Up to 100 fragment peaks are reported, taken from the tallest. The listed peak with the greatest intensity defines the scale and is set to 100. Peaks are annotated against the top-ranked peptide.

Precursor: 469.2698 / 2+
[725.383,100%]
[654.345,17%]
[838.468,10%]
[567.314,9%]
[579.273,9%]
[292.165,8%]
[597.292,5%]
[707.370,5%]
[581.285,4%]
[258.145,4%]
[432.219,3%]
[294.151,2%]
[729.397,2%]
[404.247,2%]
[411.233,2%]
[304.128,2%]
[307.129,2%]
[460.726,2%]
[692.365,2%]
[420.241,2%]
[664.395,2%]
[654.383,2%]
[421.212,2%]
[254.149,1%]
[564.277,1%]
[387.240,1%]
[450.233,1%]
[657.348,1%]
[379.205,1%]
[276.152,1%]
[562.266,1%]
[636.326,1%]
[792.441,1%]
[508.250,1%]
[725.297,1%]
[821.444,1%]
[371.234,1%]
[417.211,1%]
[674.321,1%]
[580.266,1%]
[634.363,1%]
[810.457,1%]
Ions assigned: 258.15 y2-H2O | 276.15 y2 | 292.17 int. YK | 371.23 b4 | 404.25 y3 | 450.23 int. ASYK | 567.31 y4 | 654.35 y5 | 707.37 y6-H2O | 725.38 y6 | 821.44 y7-NH3 | 838.47 y7
Rank 1: VIASYKEK
Confidence: 99%
Runners-up: none
Elemental formula: C43H72N10O13
Theoretical neutral mass: 936.5280 Da
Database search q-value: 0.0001
Order taken from the database: E7-K8

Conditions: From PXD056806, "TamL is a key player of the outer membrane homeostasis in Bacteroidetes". The sample was sourced from Flavobacterium johnsoniae. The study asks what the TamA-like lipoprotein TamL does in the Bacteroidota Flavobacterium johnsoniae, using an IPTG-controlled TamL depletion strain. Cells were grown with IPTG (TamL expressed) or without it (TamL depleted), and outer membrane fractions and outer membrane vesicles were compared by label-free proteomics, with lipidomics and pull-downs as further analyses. The sample: medium: CYE medium. Peptides were generated by digestion with trypsin. Acquisition instrument: timsTOF Pro.